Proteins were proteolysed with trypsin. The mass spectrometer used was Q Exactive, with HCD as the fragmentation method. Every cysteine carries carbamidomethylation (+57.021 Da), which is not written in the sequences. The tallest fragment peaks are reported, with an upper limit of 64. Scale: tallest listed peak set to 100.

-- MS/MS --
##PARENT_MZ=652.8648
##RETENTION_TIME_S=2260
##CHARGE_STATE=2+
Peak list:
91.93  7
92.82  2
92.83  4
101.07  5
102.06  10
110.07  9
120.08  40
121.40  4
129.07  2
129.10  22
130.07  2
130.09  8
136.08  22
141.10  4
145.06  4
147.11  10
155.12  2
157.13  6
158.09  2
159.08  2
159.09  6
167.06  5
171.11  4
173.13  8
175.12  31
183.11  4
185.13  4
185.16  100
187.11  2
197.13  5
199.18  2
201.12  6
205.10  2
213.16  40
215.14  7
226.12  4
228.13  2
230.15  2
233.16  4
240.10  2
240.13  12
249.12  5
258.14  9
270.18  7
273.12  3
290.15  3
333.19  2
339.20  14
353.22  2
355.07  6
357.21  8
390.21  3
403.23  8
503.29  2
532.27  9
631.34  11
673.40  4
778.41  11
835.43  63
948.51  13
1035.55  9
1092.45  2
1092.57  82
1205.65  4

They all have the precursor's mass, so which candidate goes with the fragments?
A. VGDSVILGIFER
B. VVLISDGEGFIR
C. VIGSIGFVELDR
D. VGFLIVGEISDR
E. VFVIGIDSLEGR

Answer: C (VIGSIGFVELDR).

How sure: 99%
Fragment matches:
102.06 immonium E
120.08 immonium F
145.06 int(GS)
158.09 y1-NH3
171.11 int(IG)
173.13 int(SI-CO)
175.12 y1
183.11 int(SI-H2O)
185.16 a2
201.12 int(SI)
205.10 int(GF)
213.16 b2
240.13 int(IGS-H2O)
258.14 int(IGS)
270.18 b3
273.12 y2-NH3
290.15 y2
339.20 b4-H2O
357.21 b4
403.23 y3
532.27 y4
631.34 y5
778.41 y6
835.43 y7
948.51 y8
1035.55 y9
1092.57 y10
1205.65 y11